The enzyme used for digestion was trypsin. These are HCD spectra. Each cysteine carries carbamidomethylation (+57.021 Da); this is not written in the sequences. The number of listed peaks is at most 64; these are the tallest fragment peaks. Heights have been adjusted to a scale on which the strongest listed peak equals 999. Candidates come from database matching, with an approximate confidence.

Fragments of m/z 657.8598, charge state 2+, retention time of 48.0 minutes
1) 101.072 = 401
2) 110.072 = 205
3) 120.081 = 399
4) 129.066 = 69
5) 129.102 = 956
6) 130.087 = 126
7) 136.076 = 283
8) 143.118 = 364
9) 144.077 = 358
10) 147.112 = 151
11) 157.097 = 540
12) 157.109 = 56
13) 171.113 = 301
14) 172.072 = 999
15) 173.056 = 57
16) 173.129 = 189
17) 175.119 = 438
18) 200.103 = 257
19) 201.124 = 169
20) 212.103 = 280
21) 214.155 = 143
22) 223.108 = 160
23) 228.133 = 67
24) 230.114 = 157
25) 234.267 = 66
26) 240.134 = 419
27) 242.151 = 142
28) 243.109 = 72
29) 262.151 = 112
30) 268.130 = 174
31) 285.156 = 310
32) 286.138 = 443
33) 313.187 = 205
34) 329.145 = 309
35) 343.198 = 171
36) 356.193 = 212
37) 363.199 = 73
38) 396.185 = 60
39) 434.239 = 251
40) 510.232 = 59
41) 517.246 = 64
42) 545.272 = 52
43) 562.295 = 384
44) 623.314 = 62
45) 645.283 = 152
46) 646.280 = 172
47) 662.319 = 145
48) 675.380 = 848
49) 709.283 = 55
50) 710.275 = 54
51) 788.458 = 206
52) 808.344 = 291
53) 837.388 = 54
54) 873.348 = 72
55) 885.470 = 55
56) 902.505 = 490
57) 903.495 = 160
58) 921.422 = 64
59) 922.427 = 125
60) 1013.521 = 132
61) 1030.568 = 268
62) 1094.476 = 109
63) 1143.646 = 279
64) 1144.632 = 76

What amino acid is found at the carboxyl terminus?
Arginine [R].

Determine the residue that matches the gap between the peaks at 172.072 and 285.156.
A gap of 113.084 fits leucine or isoleucine (L/I), residue mass 113.084.

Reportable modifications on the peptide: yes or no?
Yes. Mods: carbamylation on the N-terminus.

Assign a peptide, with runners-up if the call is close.
[Carbamyl]-QLQNIIQATSR
Posterior probability: 99%
Alternative assignments: n/a

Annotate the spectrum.
101.072: Q immonium, 144.077: a1, 157.109: y1-H2O, 172.072: b1, 175.119: y1, 262.151: y2, 268.130: b2-NH3, 285.156: b2, 313.187: int IQA, 356.193: int LQN, 363.199: y3, 396.185: b3-NH3, 434.239: y4, 510.232: b4-NH3, 545.272: y5-NH3, 562.295: y5, 623.314: b5-NH3, 675.380: y6, 788.458: y7, 885.470: y8-NH3, 902.505: y8, 1030.568: y9, 1143.646: y10

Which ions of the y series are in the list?
y1, y2, y3, y4, y5, y6, y7, y8, y9 and y10.

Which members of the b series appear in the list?
b1 and b2.

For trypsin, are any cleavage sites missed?
None.

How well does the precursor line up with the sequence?
The computed m/z is 657.8599; the error is therefore -0.1 ppm.